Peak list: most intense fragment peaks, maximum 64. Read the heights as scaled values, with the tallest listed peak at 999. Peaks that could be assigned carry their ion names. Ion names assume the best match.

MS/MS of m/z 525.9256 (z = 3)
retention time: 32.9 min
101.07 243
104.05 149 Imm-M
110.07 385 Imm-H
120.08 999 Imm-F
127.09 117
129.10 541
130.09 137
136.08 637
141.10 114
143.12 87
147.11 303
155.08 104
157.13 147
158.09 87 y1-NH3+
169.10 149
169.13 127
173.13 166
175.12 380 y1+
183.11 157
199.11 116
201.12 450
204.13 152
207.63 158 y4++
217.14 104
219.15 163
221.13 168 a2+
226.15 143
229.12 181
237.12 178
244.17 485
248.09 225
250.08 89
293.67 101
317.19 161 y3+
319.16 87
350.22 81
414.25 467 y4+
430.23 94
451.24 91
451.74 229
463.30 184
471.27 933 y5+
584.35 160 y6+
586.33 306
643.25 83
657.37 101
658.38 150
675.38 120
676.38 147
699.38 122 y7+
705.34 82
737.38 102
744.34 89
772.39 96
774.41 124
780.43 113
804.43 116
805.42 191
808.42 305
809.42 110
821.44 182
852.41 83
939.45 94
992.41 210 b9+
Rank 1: TFTHSTMADIGPAAR (90%)
PTMs: none; Calculated monoisotopic mass: 1574.7511 Da; Precursor mass error: +2.4 ppm; Explained intensity: 33%; Backbone bonds with an ion: 6 of 14; Neutral mass: 1574.755 Da; Residues the ladder does not order: T1-A8

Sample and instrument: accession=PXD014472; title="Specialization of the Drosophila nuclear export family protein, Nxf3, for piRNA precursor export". organism=Drosophila melanogaster. Ovaries from about 100 w1118 flies lysed in RIPA buffer, Nxf3 immunoprecipitated with an antibody on protein A/G magnetic beads, trypsin-digested on beads, analysed on a Q Exactive HF and searched with SequestHT in Proteome Discoverer 2.2. Sample conditions: strain: w1118; material: ovary; genotype: wild type (control); time: 3-5 days old; treatment: Nxf3 immunoprecipitation; extract: anti-Nxf3 immunoprecipitate, on-bead trypsin digest. The protease here was trypsin. Data were collected with HCD fragmentation on Q Exactive HF.